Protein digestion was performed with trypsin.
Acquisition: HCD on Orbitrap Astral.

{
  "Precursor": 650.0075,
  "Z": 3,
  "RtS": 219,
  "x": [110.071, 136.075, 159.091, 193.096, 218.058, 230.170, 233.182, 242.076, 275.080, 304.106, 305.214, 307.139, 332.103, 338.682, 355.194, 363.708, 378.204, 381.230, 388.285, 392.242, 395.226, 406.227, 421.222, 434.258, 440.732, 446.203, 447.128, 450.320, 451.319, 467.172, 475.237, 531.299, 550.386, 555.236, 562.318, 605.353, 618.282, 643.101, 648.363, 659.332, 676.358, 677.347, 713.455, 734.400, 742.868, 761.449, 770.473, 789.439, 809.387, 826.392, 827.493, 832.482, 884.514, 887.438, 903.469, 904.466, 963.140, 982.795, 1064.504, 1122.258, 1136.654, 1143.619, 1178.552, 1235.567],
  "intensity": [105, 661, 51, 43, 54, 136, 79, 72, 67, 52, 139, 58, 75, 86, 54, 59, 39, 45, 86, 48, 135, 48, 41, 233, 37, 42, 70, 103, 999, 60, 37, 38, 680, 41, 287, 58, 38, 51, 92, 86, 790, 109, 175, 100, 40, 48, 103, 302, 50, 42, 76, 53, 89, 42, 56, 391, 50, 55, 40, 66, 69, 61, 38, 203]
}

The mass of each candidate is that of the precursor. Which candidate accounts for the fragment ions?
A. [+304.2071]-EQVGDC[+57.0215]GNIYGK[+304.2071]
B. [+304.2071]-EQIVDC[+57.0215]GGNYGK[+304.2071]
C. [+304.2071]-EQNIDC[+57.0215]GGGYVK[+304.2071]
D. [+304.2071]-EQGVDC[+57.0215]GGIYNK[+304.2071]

[+304.2071]-EQNIDC[+57.0215]GGGYVK[+304.2071], choice C.

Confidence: 0.99
Fragment assignments: y1 451.319; b3 676.358; y2 550.386; immonium Y 136.075; b5 904.466; b4 789.439; b2 562.318; b1 434.258; b9 1235.567; y3 713.455; tag ion 305.214; y4 770.473; a3 648.363; y6 884.514; b3-NH3 659.332; y5 827.493; int. C[+57.0215]GGG 332.103; int. C[+57.0215]GG 275.080; int. C[+57.0215]G 218.058; a4 761.449; b5-NH3 887.438; b6 1064.504; b8 1178.552